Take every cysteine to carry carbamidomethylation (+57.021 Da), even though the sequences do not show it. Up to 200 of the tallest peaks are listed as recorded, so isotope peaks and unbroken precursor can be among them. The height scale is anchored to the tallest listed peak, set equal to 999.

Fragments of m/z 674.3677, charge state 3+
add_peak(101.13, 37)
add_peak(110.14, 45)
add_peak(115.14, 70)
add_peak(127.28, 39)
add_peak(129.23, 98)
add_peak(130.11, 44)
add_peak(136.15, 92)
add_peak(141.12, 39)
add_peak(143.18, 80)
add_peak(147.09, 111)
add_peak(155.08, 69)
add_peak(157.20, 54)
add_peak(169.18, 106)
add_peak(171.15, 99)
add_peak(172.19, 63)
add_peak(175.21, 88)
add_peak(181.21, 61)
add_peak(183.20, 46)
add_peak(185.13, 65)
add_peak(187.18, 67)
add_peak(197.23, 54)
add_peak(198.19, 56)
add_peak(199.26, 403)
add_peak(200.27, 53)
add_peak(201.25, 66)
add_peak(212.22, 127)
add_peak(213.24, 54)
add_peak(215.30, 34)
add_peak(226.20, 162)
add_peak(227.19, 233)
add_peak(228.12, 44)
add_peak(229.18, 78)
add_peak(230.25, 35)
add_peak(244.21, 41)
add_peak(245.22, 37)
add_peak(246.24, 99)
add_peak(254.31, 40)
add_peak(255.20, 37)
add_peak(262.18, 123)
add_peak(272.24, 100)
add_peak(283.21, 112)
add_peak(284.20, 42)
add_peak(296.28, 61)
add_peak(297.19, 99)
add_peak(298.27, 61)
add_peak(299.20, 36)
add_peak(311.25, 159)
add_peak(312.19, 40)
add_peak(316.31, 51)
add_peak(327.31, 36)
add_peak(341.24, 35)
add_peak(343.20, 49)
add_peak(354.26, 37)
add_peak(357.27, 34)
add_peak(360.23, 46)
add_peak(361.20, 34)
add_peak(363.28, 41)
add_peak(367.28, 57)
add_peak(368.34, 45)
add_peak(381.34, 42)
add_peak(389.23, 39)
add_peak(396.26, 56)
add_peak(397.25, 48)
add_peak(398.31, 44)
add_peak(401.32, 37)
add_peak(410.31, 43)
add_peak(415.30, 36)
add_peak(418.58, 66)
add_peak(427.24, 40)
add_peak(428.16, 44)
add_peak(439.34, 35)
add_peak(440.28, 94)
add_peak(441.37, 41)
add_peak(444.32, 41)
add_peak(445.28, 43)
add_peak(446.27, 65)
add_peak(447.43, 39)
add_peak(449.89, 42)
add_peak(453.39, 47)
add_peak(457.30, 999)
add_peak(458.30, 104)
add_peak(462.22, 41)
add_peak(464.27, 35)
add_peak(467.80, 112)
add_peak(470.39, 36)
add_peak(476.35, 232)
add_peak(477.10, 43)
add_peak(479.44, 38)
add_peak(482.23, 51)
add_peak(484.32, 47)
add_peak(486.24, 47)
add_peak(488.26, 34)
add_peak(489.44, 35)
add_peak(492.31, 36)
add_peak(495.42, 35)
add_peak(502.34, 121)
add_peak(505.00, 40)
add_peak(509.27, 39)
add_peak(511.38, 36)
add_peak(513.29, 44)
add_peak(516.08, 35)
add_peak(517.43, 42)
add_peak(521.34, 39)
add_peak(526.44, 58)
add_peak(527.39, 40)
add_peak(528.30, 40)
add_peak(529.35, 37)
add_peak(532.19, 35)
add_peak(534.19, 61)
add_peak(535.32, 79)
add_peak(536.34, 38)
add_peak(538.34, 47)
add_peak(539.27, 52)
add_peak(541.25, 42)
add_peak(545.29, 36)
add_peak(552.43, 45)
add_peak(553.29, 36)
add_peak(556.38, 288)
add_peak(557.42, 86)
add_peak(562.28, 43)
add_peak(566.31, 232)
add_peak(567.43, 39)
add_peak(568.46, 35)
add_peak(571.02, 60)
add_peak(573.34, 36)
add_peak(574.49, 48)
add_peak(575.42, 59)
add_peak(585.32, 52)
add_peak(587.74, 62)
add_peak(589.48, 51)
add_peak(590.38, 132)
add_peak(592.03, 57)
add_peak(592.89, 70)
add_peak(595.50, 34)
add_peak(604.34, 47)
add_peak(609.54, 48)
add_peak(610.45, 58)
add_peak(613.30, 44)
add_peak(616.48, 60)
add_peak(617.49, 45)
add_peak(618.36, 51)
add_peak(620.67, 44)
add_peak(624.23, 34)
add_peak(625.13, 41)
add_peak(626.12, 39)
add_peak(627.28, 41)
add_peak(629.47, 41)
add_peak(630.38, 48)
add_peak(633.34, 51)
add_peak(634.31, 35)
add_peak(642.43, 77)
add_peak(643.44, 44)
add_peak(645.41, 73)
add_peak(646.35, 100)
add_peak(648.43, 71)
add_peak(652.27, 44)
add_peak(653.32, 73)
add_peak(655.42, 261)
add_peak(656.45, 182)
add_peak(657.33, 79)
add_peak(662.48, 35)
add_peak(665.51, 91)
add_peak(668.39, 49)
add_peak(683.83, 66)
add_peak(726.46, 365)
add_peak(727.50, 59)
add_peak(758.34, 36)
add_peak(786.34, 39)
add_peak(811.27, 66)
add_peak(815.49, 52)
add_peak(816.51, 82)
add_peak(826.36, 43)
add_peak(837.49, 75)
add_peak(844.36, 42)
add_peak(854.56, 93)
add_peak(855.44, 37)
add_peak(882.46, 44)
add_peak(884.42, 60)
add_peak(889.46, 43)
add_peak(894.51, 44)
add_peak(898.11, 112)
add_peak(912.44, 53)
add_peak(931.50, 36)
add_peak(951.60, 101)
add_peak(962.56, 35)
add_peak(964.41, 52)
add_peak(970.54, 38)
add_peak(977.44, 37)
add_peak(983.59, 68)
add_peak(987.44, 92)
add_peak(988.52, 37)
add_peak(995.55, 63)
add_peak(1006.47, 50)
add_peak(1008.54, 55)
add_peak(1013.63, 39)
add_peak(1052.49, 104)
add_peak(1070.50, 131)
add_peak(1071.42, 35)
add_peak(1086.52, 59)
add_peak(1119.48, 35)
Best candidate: LLAAM[Oxidation]HGTTTGPQAVVPNVK
Posterior probability: 99%
Also possible: none found
Elemental formula: C88H149N25O27S; Error: +1.8 ppm; Share of listed intensity explained: 29%; Backbone bonds with an ion: 12 of 19; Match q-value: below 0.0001; Observed mass: 2020.081 Da
Fragment ions: 457.30 = y4+, 199.26 = a2+, 726.46 = y7+, 556.38 = y5+, 655.42 = y6+, 227.19 = b2+, 476.35 = y9++, 1070.50 = b11+, 898.11 = y18++, 147.09 = y1+, 1052.49 = b11-H2O+, 458.30 = y4+ isotope, 951.60 = y9+, 246.24 = y2+, 440.28 = y4-NH3+, 854.56 = y8+, 557.42 = y5+ isotope, 653.32 = b6+, 727.50 = y7+ isotope, 912.44 = b9+, 360.23 = y3+, 855.44 = y8+ isotope, 1071.42 = b11+ isotope

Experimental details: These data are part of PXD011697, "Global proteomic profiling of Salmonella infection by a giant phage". Sample organism: Salmonella phage SPN3US. Conditions of this sample: material: cells; medium: M9CA medium with glucose. Digestion protease: trypsin. MS instrument: Orbitrap Fusion Lumos. Low-resolution MS/MS; allow 0.5 m/z on fragment masses.